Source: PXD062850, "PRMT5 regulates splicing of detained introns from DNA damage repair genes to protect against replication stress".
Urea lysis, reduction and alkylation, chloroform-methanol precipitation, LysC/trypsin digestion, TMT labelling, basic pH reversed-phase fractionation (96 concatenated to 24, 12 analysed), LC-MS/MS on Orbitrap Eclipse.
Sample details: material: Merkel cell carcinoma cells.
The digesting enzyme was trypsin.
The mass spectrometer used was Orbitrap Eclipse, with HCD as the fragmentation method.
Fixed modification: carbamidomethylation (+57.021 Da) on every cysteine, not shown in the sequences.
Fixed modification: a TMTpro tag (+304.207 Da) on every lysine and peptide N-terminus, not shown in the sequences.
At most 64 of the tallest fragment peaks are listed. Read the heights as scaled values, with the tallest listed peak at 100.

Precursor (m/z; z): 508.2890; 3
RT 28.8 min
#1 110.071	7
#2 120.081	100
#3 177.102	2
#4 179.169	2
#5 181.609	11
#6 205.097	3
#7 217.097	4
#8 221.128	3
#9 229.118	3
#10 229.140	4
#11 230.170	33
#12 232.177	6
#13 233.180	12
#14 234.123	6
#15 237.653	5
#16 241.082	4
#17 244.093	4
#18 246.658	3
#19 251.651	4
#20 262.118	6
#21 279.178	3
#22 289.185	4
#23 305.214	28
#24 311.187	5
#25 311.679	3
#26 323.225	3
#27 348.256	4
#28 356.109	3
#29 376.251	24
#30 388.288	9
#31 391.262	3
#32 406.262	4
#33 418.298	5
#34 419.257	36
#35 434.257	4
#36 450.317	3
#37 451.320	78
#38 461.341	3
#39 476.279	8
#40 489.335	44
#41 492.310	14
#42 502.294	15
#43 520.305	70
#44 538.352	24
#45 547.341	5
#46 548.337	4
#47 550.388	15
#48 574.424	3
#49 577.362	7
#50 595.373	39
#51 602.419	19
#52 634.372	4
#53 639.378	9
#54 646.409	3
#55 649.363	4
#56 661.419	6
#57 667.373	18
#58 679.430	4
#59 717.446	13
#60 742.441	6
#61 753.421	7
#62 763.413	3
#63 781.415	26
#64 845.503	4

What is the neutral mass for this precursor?
Result 1521.845 Da; calc: (m/z − 1.00728) × 3.

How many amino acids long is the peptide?
It contains 8 residues.

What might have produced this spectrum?
* NTFNFGSK [secure, 99%]

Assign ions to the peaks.
120.081 imm. F, 177.102 internal FG-28, 205.097 internal FG, 234.123 internal FN-28, 262.118 internal FN, 289.185 y3-18^2, 305.214 cleaved tag, 391.262 a1, 419.257 b1, 451.320 y1, 492.310 a2, 520.305 b2, 538.352 y2, 577.362 y3-18, 595.373 y3, 639.378 a3, 649.363 b3-18, 667.373 b3, 742.441 y4, 753.421 a4, 781.415 b4

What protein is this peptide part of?
E3 SUMO-protein ligase RanBP2 (RANBP2, P49792), residues 1097 to 1104.

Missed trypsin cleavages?
Zero.